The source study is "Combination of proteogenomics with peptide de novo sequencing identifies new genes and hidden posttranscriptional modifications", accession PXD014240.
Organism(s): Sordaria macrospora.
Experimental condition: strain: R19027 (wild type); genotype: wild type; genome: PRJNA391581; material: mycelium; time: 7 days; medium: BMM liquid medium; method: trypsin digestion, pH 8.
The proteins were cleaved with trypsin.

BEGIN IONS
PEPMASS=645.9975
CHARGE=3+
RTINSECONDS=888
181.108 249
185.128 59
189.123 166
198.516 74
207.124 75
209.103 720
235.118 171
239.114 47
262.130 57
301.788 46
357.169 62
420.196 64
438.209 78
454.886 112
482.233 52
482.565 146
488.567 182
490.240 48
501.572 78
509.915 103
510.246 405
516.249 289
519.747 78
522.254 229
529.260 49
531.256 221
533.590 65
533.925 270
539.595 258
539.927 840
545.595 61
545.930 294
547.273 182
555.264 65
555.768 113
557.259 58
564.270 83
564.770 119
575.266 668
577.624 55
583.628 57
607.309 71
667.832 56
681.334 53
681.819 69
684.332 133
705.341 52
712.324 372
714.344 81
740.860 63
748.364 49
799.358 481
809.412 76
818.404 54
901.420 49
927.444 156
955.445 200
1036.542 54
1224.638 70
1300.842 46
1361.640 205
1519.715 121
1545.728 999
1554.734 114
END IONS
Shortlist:
1. HAATGHHSGVTAPHTTALAV	90%
Chemical formula: C83H130N28O26 | Precursor mass error: -0.2 ppm | Protein: Uncharacterized protein (SMACR_02424, A0A8S8ZNQ4) | Organism: Sordaria macrospora | Stretches of unproven order: H1-A2, A3-G5, G9-V10, T11-A12, P13-H14, T15-L18, A19-V20
Matched peaks: [(181.108, "a2"), (185.128, "internal AL"), (189.123, "y2"), (207.124, "internal PH-CO"), (209.103, "b2"), (235.118, "internal PH"), (239.114, "internal HT"), (262.130, "b3-H2O"), (420.196, "b5-H2O"), (438.209, "b5"), (519.747, "b11-H2O²⁺"), (547.273, "a6"), (555.264, "b12-H2O²⁺"), (557.259, "b6-H2O"), (564.270, "b12²⁺"), (575.266, "b6"), (684.332, "a7"), (712.324, "b7"), (799.358, "b8"), (955.445, "b10"), (1361.640, "b14"), (1545.728, "b16-H2O")]